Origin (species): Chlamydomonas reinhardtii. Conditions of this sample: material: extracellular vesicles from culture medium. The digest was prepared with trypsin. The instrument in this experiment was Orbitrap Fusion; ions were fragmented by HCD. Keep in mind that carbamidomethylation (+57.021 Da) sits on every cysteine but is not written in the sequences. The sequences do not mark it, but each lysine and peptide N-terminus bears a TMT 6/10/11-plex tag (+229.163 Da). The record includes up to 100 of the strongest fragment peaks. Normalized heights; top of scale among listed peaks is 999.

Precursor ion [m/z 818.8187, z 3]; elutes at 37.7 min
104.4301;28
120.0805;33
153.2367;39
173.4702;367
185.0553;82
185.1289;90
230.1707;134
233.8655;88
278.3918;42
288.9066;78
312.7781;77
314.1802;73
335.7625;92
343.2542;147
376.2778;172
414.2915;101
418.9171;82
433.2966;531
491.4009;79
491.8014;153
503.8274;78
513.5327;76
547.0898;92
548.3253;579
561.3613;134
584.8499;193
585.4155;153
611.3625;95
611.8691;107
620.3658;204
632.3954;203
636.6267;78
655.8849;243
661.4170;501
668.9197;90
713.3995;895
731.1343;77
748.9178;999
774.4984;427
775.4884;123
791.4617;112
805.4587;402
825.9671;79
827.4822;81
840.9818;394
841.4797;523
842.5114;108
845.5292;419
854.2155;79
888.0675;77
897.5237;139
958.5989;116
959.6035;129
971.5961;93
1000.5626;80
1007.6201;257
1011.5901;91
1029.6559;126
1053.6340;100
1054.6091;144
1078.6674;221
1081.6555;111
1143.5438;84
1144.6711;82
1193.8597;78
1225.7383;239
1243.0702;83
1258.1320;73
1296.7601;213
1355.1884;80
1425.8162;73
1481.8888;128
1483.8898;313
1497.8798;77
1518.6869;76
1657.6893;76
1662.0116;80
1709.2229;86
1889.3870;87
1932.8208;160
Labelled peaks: 376.2778 y1+ +K; 433.2966 y2+ +G; 548.3253 y3+ +D; 661.4170 y4+ +L; 774.4984 y5+ +L; 845.5292 y6+ +A; 958.5989 y7+ +L; 1029.6559 y8+ +A; 1144.6711 y9+ +D; 491.8014 b7++; 1081.6555 b8+ +V; 584.8499 b9++ +S; 620.3658 b10++ +A; 655.8849 b11++ +A; 1425.8162 b12+ +D; 713.3995 b12++; 748.9178 b13++ +A; 805.4587 b14++ +L; 840.9818 b15++ +A; 897.5237 b16++ +L; 1011.5901 b18++ +LD; 611.3625 b10-H2O++; 185.1289 AL internal; 230.1707 intact tag; 611.8691 b10-H2O++ isotope; 841.4797 b15++ isotope; 959.6035 y7+ isotope
Possible sequences:
1. RAPDVLTVSAADALALLDGK (99%)
Mods: only the fixed ones
Formula: C103[13C]8H190N26[15N]2O33
Theoretical neutral mass: 2453.4259 Da
Precursor mass error: +3.4 ppm
Backbone bonds with an ion: 13 of 19
Observed mass: 2453.434 Da
Residues whose order the peaks leave open: R1-T7